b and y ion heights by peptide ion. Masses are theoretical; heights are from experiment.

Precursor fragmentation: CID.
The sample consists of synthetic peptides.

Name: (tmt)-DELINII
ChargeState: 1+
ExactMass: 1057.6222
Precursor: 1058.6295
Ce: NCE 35
345.197  8 <b1> / 474.240  23 <b2> / 587.324  39 <b3>
700.408  46 <b4> / 814.451  100 <b5> / 927.535  93 <b6>

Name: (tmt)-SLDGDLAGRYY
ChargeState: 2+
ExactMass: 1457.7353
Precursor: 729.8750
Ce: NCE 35
317.202  8 <b1> / 345.145  4 <y2> / 430.286  7 <b2>
501.246  1 <y3> / 545.313  100 <b3> / 558.267  47 <y4>
602.335  2 <b4> / 629.304  5 <y5> / 639.338  11 <b10++>
717.362  64 <b5> / 742.388  100 <y6> / 830.446  13 <b6>
857.415  2 <y7> / 901.483  12 <b7> / 914.437  92 <y8>
958.504  6 <b8> / 1029.464  8 <y9> / 1142.548  7 <y10>

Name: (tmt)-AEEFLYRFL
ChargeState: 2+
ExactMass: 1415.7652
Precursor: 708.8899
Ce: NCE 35
279.170  5 <y2> / 301.207  10 <b1> / 429.747  2 <y6++>
430.250  22 <b2> / 435.271  5 <y3> / 558.790  5 <y8++>
559.292  49 <b3> / 569.808  100 <b7++> / 598.335  10 <y4>
643.343  21 <b8++> / 711.419  5 <y5> / 819.445  70 <b5>
858.487  43 <y6> / 982.508  25 <b6> / 987.530  30 <y7>
1116.572  21 <y8>

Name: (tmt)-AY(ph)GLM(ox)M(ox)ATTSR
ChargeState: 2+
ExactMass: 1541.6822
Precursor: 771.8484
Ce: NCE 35
262.151  12 <y2> / 301.207  19 <b1> / 363.199  23 <y3>
415.181  1 <y7++> / 464.246  38 <y4> / 471.723  14 <y8++>
500.234  1 <y9++> / 535.283  34 <y5> / 544.237  20 <b2>
601.258  12 <b3> / 621.748  3 <y10++> / 682.319  57 <y6>
714.343  100 <b4> / 829.354  14 <y7> / 861.378  37 <b5>
942.438  13 <y8> / 999.460  14 <y9> / 1008.413  16 <b6>
1079.450  21 <b7> / 1180.498  5 <b8> / 1242.489  11 <y10>
1281.546  1 <b9> / 1368.578  6 <b10>

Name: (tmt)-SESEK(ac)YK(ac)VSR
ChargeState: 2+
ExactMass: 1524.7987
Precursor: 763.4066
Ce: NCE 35
262.151  6 <y2> / 317.202  21 <b1> / 361.219  8 <y3>
416.716  4 <b5++> / 432.751  7 <y6++> / 446.245  49 <b2>
497.272  2 <y7++> / 498.248  4 <b6++> / 531.325  20 <y4>
533.277  23 <b3> / 540.788  3 <y8++> / 583.301  18 <b7++>
605.309  4 <y9++> / 632.835  6 <b8++> / 662.319  75 <b4>
676.351  9 <b9++> / 694.388  39 <y5> / 832.425  66 <b5>
864.494  100 <y6> / 993.536  30 <y7> / 995.488  67 <b6>
1080.568  93 <y8> / 1165.594  70 <b7> / 1209.611  37 <y9>
1264.662  42 <b8> / 1351.694  37 <b9>

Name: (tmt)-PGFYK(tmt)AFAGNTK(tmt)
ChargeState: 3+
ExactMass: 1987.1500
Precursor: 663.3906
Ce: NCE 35
376.276  29 <y1> / 384.244  9 <b2> / 433.750  3 <y6++>
477.323  21 <y2> / 526.321  39 <b5++> / 531.313  18 <b3>
561.839  53 <b6++> / 591.366  15 <y3> / 635.373  60 <b7++>
648.388  100 <y4> / 670.892  38 <b8++> / 694.376  12 <b4>
699.403  12 <b9++> / 719.425  57 <y5> / 729.429  36 <y9++>
756.424  38 <b10++> / 802.964  12 <y10++> / 806.948  11 <b11++>
831.474  18 <y11++> / 866.493  32 <y6> / 937.530  25 <y7>
1051.634  3 <b5> / 1122.671  3 <b6> / 1269.740  3 <b7>
1294.788  1 <y8> / 1340.777  2 <b8> / 1457.852  2 <y9>
1604.920  3 <y10>